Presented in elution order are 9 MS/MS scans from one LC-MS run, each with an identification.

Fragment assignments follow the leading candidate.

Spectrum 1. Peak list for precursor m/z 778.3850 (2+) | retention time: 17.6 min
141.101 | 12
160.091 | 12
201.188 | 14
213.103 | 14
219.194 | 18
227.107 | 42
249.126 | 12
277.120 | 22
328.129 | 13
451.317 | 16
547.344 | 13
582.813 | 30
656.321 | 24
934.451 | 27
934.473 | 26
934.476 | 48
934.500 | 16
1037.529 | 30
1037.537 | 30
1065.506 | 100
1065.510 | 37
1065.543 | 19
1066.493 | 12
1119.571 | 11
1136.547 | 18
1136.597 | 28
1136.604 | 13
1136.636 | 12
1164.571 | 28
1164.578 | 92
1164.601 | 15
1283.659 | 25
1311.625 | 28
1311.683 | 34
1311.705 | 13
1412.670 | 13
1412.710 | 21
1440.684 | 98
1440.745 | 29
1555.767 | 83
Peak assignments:
227.107 y2-18
582.813 b7(2+)
934.500 b5
1065.543 b6
1164.601 b7
1311.683 b8
1440.745 b9
Candidates, best first: {"[iTRAQ8plex]-RETENMVFEP": 0.98}
Elemental formula: C60[13C]7H106N17[15N]O22S
Theoretical neutral mass: 1554.7655 Da
Precursor mass error: -6.5 ppm
Organism: Arachis hypogaea

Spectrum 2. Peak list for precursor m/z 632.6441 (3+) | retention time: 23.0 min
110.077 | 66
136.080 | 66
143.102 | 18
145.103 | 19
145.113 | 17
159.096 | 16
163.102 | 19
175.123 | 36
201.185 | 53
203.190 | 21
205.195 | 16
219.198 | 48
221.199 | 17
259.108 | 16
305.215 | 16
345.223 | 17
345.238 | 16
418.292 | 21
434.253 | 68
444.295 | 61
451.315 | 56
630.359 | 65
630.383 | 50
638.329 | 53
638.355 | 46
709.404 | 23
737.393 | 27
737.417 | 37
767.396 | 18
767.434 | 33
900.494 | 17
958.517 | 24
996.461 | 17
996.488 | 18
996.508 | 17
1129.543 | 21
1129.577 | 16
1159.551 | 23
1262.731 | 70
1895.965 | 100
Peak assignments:
305.215 whole tag
345.223 y3
434.253 b1
444.295 y4
630.383 y5
638.355 b3
737.417 b4
767.434 y6
900.494 b5
996.508 y8
1129.543 b7
1159.551 y9
Candidates, best first: {"[iTRAQ8plex]-EFGVYNDHWVVAR": 0.99}
Elemental formula: C81[13C]7H126N23[15N]O23
Theoretical neutral mass: 1894.9633 Da
Precursor mass error: -27.8 ppm

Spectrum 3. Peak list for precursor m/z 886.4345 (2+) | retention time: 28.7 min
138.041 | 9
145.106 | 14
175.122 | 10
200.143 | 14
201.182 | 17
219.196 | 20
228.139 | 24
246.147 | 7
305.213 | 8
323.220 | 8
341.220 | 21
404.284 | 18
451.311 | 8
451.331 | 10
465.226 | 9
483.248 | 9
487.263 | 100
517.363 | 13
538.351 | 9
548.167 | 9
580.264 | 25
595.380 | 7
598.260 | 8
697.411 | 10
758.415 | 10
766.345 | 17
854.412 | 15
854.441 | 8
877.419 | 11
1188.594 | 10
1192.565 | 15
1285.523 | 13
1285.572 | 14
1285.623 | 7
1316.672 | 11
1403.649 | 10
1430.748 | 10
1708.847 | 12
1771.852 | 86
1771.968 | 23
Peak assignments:
487.263 y4
580.264 b2
766.345 b3
877.419 p-18(2+)
1192.565 y10
1285.572 b8
Candidates, best first: {"[iTRAQ8plex]-C[Carbamidomethyl]DWIFGSDPQSR": 0.90}
Elemental formula: C70[13C]7H114N21[15N]O24S
Theoretical neutral mass: 1770.8302 Da
Precursor mass error: +13.7 ppm

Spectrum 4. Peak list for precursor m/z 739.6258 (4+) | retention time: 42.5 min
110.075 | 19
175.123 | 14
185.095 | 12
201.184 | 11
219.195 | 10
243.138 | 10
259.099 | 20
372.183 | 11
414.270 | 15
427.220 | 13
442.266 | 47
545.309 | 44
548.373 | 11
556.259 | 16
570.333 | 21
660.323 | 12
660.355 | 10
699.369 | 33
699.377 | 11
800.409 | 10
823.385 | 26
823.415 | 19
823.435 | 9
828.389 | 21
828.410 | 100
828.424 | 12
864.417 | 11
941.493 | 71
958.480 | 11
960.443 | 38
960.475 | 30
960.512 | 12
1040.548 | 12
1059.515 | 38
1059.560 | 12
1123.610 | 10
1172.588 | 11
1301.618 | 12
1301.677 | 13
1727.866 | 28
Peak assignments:
414.270 a1
427.220 int PSLE
442.266 b1
545.309 y4
556.259 int PSLEE
570.333 b2
660.355 y5
699.377 b3
823.415 y6
828.410 b4
941.493 b5
958.480 y16(2+)
960.475 y7
1040.548 b6
1123.610 b7-18
1301.677 y10
1727.866 y14
Candidates, best first: {"[iTRAQ8plex]-HQEELVTSPSLEEIVHYDLWAR": 0.99}
Elemental formula: C126[13C]7H203N34[15N]O41
Theoretical neutral mass: 2954.5081 Da
Precursor mass error: -11.5 ppm

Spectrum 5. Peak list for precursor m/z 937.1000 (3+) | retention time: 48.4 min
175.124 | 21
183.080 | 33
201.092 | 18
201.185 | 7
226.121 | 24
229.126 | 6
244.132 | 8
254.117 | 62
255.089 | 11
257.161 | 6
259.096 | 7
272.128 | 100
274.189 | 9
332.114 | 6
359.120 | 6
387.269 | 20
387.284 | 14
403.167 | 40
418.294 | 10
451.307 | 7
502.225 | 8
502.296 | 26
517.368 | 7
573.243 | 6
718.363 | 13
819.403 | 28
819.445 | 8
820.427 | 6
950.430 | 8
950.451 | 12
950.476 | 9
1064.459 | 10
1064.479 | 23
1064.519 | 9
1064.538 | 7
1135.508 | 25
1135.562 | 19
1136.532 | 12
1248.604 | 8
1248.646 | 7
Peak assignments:
183.080 b2-18
201.092 b2
244.132 a3
254.117 b3-18
257.161 y2-17
272.128 b3
274.189 y2
332.114 int TDD
359.120 int DDQ
387.269 y3
403.167 b4
502.225 b5
502.296 y4
718.363 y6
950.451 y8
1064.519 y9
1135.562 y10
1248.646 y11
Candidates, best first: {"[Acetyl]-ASAMVEDTNLEDDQLANMTTDDIVR": 0.90}
Elemental formula: C113H185N31O48S2
Theoretical neutral mass: 2808.2430 Da
Precursor mass error: +12.5 ppm

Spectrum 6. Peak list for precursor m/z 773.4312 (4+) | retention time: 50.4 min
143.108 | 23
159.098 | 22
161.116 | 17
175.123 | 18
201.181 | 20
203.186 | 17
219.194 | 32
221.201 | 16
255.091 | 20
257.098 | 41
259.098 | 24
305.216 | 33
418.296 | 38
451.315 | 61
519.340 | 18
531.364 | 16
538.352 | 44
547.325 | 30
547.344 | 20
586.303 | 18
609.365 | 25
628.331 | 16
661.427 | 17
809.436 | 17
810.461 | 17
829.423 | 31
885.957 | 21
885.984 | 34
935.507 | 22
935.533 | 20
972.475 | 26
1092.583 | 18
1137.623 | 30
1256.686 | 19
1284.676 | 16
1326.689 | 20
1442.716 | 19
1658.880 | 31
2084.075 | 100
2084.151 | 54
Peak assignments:
305.216 whole tag
418.296 b1
451.315 y1
519.340 a2
538.352 y2
547.344 b2
885.984 b14(2+)
935.533 b15(2+)
2084.151 b17
Candidates, best first: {"[iTRAQ8plex]-LEPGPPELPHTANIVVDVVEAASK[iTRAQ8plex]": 0.90}
Elemental formula: C125[13C]14H228N34[15N]2O42
Theoretical neutral mass: 3089.7222 Da
Precursor mass error: -8.6 ppm
Organism: Arachis hypogaea

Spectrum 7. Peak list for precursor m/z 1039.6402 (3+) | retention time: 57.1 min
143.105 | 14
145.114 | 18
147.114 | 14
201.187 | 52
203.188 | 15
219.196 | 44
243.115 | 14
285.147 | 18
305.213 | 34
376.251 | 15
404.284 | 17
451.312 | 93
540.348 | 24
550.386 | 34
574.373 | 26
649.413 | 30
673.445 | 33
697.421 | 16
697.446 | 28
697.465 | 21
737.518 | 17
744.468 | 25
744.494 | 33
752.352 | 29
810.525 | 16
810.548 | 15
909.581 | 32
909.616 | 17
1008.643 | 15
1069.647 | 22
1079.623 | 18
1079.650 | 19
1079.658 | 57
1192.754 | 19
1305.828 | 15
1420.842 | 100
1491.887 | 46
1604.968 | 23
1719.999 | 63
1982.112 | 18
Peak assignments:
305.213 whole tag
451.312 y1
540.348 b4(2+)
550.386 y2
697.446 y3
737.518 b1
810.548 y4
909.616 y5
1079.658 b4
1192.754 b5
1305.828 b6
1420.842 b7
1491.887 b8
1604.968 b9
1719.999 b10
Candidates, best first: {"[iTRAQ8plex]-K[iTRAQ8plex]LNDLLDALDFNQVVIFVK[iTRAQ8plex]": 0.99}
Elemental formula: C124[13C]21H238N33[15N]3O38
Theoretical neutral mass: 3115.8413 Da
Precursor mass error: +18.4 ppm

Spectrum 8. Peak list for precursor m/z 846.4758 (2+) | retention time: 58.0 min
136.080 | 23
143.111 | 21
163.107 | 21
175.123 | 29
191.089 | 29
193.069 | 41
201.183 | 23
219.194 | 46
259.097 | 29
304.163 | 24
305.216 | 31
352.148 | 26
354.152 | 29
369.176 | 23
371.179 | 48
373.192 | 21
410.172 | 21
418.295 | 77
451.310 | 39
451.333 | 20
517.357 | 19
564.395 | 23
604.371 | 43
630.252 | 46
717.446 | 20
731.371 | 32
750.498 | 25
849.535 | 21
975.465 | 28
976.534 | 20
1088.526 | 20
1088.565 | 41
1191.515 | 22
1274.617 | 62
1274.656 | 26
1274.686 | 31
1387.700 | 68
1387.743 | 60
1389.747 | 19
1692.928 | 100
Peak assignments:
304.163 y2
418.295 b1
604.371 b2
717.446 b3
731.371 y6
1088.565 y9
1274.656 y10
Candidates, best first: {"[iTRAQ8plex]-LWLMLGQLEER": 0.99}
Elemental formula: C70[13C]7H126N19[15N]O20S
Theoretical neutral mass: 1690.9383 Da
Precursor mass error: -0.8 ppm

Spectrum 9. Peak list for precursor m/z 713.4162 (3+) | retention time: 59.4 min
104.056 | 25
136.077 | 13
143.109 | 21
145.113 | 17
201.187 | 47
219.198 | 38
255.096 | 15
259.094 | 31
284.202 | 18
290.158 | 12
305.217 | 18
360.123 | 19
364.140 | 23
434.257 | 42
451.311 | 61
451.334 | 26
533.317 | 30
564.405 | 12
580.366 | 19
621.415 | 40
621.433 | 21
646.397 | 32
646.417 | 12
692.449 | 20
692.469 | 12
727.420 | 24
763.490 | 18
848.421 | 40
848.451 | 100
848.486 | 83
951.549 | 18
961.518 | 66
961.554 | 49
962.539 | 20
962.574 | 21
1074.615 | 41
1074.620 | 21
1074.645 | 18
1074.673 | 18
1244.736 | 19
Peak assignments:
434.257 b1
451.311 y1
533.317 b2
564.405 y2
621.415 y3
646.417 b3
692.469 y4
763.490 y5
848.451 b5
951.549 y7
961.554 b6
1074.645 b7
1244.736 b9
Candidates, best first: {"[iTRAQ8plex]-EVLSDILLGMAAGLK[iTRAQ8plex]": 0.99}
Elemental formula: C82[13C]14H168N22[15N]2O27S
Theoretical neutral mass: 2137.2642 Da
Precursor mass error: -17.5 ppm

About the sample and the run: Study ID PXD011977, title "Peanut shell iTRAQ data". The sample was taken from Arachis hypogaea. The sample: run type: fraction series; material: shell; extract: high-pH reversed-phase peptide fraction; itraq channels: mixed treatment conditions. The protease used was trypsin. Mass spectrometer: TripleTOF 5600.